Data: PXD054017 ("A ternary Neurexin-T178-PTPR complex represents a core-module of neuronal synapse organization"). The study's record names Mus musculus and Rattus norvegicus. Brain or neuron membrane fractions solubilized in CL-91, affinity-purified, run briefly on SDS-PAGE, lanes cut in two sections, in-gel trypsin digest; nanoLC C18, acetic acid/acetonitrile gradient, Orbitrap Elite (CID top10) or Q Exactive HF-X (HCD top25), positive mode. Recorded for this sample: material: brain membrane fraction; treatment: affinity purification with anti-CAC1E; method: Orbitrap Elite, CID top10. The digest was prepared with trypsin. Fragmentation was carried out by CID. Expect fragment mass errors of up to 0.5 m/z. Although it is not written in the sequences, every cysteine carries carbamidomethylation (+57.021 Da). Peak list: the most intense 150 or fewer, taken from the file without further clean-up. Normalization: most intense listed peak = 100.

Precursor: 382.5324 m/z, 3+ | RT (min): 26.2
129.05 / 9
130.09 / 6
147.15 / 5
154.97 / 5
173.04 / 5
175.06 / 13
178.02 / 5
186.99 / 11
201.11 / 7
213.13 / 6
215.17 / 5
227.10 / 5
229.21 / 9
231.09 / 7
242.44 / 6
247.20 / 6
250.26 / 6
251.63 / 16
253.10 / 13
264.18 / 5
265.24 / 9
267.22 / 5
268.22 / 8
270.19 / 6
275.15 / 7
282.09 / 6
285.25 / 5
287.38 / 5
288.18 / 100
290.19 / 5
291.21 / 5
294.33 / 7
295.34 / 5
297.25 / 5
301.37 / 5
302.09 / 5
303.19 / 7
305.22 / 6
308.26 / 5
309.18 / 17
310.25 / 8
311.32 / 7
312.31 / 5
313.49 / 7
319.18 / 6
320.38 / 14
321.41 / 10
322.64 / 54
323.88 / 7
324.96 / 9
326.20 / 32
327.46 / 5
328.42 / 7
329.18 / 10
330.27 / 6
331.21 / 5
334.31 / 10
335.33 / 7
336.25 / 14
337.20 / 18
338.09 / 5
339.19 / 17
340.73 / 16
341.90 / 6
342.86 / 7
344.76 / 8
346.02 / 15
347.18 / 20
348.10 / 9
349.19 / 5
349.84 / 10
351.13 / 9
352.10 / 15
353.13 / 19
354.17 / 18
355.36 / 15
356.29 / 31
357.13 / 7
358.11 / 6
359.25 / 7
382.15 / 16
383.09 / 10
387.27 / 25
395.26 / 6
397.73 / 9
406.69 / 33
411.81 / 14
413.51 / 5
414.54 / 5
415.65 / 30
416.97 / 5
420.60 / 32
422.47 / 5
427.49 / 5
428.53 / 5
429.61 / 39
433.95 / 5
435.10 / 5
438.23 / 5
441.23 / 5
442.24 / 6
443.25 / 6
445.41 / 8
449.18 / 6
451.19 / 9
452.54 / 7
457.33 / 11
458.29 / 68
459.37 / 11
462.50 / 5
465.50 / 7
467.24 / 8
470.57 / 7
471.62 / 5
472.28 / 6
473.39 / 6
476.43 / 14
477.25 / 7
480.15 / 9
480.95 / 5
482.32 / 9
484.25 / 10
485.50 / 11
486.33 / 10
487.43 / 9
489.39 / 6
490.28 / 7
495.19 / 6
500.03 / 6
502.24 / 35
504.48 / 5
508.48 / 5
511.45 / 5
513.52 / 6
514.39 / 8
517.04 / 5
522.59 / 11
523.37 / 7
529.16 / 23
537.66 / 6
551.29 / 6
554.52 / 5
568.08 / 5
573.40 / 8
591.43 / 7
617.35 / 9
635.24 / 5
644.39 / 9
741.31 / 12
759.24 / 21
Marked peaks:
y1 +R 175.06
y2 +L 288.18
y3 +V 387.27
y4 +D 502.24
y5 +D 617.35
y5++ 309.18
y6++ +A 344.76
b3 +KEA 329.18
b4 +E 458.29
b5 +A 529.16
b5++ 265.24
b6++ +D 322.64
b7 +D 759.24
b8++ +V 429.61
y4-H2O 484.25
b7-H2O 741.31
b4 13C 459.37
Possible sequences:
1) KEAEADDVLR, probability 0.99
PTMs: none
Calculated monoisotopic mass: 1144.5724 Da
Share of listed intensity explained: 29%
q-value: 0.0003
Precursor neutral mass: 1144.575 Da
Residues whose order the peaks leave open: K1-A3